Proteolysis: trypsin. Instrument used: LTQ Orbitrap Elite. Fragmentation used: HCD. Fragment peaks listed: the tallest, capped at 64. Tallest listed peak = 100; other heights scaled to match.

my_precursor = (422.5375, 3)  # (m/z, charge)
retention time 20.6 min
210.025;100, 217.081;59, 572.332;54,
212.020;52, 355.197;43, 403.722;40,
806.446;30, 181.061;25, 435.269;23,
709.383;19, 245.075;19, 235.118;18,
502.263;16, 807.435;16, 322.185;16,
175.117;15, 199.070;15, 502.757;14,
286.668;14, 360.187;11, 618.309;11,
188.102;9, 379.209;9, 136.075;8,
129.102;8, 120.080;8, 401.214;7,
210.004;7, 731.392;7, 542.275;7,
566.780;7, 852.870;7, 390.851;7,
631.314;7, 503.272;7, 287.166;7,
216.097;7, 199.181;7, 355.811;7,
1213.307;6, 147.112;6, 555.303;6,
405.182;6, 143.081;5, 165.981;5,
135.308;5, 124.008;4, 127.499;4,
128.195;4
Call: DENTPHHIFR (confident)
Mods: none
Molecular formula: C55H80N18O17
Monoisotopic mass: 1264.5949 Da
Error: -3.3 ppm
Intensity explained: 53%
Bond coverage: 7 of 9
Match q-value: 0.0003
Precursor neutral mass: 1264.591 Da
Interpreted peaks: immonium F = 120.080, y1 = 175.117, internal NT-CO = 188.102, internal NT = 216.097, a2 = 217.081, internal PH = 235.118, b2 = 245.075, y4++ = 286.668, y2 = 322.185, y5++ = 355.197, y6++ = 403.722, y3 = 435.269, y8-H2O++ = 502.263, y8-NH3++ = 502.757, y4-NH3 = 555.303, y9-H2O++ = 566.780, y4 = 572.332, y5 = 709.383, y6 = 806.446